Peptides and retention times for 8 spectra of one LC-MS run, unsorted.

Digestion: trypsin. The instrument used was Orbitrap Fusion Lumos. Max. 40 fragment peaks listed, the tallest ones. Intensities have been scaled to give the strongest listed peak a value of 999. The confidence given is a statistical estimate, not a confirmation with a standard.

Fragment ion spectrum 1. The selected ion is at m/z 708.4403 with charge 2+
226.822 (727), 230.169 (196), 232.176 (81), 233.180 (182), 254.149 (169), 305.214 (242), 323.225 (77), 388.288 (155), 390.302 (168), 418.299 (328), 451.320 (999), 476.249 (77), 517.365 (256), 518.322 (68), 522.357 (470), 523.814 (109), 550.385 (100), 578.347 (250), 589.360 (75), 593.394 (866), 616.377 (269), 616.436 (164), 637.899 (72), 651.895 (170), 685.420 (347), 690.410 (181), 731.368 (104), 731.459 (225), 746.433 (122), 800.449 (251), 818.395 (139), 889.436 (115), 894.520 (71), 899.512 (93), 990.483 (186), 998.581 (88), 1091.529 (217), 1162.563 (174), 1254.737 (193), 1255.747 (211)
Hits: {"[+304.2071]-IVVN[+0.9840]YAK[+304.2071]": "99%"}
Assigned peaks:
305.214 intact tag
390.302 a1+
418.299 b1+
451.320 y1+
517.365 b2+
522.357 y2+
616.436 b3+
685.420 y3+
731.459 b4+
800.449 y4+
894.520 b5+
899.512 y5+
998.581 y6+
Elution time: 62.3 minutes

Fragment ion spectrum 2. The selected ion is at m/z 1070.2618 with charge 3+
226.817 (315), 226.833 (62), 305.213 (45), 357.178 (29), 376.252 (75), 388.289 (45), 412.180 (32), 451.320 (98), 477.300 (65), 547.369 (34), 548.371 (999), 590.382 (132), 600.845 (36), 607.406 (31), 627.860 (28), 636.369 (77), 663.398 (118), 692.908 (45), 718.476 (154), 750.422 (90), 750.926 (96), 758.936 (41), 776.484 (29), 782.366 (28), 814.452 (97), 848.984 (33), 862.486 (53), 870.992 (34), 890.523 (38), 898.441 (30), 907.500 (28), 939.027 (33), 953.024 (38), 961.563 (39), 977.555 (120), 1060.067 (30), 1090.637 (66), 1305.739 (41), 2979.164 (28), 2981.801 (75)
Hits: {"ATLK[+304.2071]PEGQAALDQLYSQLSNLDPK[+304.2071]": "99%"}
Assigned peaks:
305.213 intact tag
357.178 internal-LDQ
412.180 internal-PEGQ
451.320 y1+
548.371 y2+
600.845 b9++
627.860 b10-NH3++
636.369 b10++
663.398 y3+
692.908 b11++
718.476 b4+
750.422 b12++
750.926 b12++ iso1
776.484 y4+
814.452 b13++
862.486 b14-NH3++
870.992 b14++
890.523 y5+
977.555 y6+
1060.067 b17++
1090.637 y7+
1305.739 y9+
Elution time: 87.2 minutes

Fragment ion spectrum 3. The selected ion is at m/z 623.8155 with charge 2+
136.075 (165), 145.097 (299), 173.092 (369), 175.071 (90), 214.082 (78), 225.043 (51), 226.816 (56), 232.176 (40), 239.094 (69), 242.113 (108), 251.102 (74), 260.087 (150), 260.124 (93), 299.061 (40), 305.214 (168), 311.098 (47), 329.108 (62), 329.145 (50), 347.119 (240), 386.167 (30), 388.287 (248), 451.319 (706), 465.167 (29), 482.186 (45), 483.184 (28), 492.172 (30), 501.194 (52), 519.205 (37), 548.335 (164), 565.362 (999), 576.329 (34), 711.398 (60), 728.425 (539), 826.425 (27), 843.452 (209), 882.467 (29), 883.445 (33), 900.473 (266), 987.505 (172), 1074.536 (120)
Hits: {"TASSGDYNK[+304.2071]": "99%"}
Assigned peaks:
136.075 imm Y
145.097 a2+
173.092 b2+
175.071 internal-SS
242.113 b3-H2O+
260.087 internal-SGD
260.124 b3+
305.214 intact tag
329.145 b4-H2O+
347.119 internal-SSGD
386.167 b5-H2O+
451.319 y1+
501.194 b6-H2O+
519.205 b6+
548.335 y2-NH3+
565.362 y2+
711.398 y3-NH3+
728.425 y3+
826.425 y4-NH3+
843.452 y4+
882.467 y5-H2O+
883.445 y5-NH3+
900.473 y5+
987.505 y6+
1074.536 y7+
Elution time: 26.4 minutes

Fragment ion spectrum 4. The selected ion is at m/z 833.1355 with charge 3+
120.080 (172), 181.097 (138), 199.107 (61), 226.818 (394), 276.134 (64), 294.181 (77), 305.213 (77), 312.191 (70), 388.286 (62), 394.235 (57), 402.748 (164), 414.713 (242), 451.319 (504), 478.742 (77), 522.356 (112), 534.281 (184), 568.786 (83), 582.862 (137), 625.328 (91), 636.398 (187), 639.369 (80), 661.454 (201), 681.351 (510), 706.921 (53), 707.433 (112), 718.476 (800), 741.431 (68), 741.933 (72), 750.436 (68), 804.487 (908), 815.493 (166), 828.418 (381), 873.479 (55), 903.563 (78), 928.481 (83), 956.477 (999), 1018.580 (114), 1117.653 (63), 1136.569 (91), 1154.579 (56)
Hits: {"[+304.2071]-GGN[+0.9840]FFQPTILVDVPANAK[+304.2071]": "95%"}
Assigned peaks:
120.080 imm F
181.097 internal-PT-H2O
199.107 internal-PT
276.134 internal-FQ
294.181 internal-PTI-H2O
305.213 intact tag
312.191 internal-PTI
394.235 y5-NH3++
402.748 y5++
451.319 y1+
522.356 y2+
534.281 b3+
636.398 y3+
639.369 internal-PTILVD
681.351 b4+
707.433 y4+
804.487 y5+
828.418 b5+
903.563 y6+
928.481 a6+
956.477 b6+
1018.580 y7+
1117.653 y8+
1136.569 b8-H2O+
1154.579 b8+
Elution time: 86.7 minutes

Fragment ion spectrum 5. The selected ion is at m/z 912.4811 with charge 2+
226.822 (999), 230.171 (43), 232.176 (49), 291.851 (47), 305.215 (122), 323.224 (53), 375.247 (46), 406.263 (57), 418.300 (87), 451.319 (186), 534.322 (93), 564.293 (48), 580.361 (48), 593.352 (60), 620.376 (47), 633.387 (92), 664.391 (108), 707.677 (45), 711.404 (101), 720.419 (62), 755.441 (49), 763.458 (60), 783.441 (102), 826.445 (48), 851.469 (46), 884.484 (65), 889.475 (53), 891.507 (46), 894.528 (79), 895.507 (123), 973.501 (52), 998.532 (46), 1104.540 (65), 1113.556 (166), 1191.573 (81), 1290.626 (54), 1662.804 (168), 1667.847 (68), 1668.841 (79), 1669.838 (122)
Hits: {"[+304.2071]-TQVSMFDMT[+27.9949]K[+304.2071]": "90%"}
Assigned peaks:
305.215 intact tag
406.263 b1+
451.319 y1+
534.322 b2+
580.361 y2+
633.387 b3+
711.404 y3+
720.419 b4+
851.469 b5+
973.501 y5+
998.532 b6+
1104.540 y6+
1113.556 b7+
1191.573 y7+
1290.626 y8+
Elution time: 75.8 minutes

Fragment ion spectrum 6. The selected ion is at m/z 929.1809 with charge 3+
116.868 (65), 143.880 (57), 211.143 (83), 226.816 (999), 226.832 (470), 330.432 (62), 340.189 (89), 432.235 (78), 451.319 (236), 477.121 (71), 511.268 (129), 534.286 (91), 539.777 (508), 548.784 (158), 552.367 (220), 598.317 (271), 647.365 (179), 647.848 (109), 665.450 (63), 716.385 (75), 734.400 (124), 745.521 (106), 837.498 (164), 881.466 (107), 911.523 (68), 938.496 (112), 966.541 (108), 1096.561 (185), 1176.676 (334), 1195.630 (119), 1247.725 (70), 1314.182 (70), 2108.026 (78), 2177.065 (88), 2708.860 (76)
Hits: {"[+304.2071]-GGN[+0.9840]LSFGTGVVIMAPLEGDITK[+304.2071]": "95%"}
Assigned peaks:
340.189 internal-PLE
451.319 y1+
534.286 b3+
552.367 y2+
647.365 b4+
665.450 y3+
716.385 b5-H2O+
734.400 b5+
837.498 y5+
881.466 b6+
938.496 b7+
966.541 y6+
1096.561 b9+
1176.676 y8+
1195.630 b10+
1247.725 y9+
Elution time: 90.2 minutes

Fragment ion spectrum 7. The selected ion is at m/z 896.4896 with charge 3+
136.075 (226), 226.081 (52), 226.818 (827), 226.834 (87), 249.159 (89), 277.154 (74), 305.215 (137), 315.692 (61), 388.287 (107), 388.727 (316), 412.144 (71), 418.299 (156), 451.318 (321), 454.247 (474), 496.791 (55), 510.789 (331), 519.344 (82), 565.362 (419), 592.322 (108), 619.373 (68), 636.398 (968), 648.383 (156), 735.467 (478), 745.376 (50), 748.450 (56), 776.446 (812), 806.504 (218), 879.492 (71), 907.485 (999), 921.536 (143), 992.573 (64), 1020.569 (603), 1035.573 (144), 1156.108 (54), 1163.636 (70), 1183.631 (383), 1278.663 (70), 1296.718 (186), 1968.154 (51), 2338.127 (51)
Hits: {"[+304.2071]-LTEQMIYLLDQNN[+0.9840]AVANK[+304.2071]": "95%"}
Assigned peaks:
136.075 imm Y
249.159 internal-IY-CO
277.154 internal-IY
305.215 intact tag
418.299 b1+
451.318 y1+
519.344 b2+
565.362 y2+
619.373 y3-NH3+
636.398 y3+
648.383 b3+
735.467 y4+
748.450 a4+
776.446 b4+
806.504 y5+
879.492 a5+
907.485 b5+
921.536 y6+
992.573 a6+
1020.569 b6+
1035.573 y7+
1163.636 y8+
1183.631 b7+
1278.663 y9+
1296.718 b8+
Elution time: 87.2 minutes

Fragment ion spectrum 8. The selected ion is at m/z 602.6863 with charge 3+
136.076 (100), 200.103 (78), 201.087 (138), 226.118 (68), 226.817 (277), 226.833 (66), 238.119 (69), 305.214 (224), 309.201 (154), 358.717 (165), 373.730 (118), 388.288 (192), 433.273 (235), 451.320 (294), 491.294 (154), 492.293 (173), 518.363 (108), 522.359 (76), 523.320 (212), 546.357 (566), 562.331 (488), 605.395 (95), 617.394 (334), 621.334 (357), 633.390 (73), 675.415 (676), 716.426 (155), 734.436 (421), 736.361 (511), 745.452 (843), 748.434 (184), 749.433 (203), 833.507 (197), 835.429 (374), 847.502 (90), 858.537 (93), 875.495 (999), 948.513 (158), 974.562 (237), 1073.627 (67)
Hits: {"[+304.2071]-AGIAQILVN[+0.9840]EGFIR": "99%"}
Assigned peaks:
305.214 intact tag
433.273 b2+
492.293 y4+
518.363 a3+
546.357 b3+
617.394 b4+
621.334 y5+
736.361 y6+
745.452 b5+
835.429 y7+
858.537 b6+
948.513 y8+
Elution time: 86.0 minutes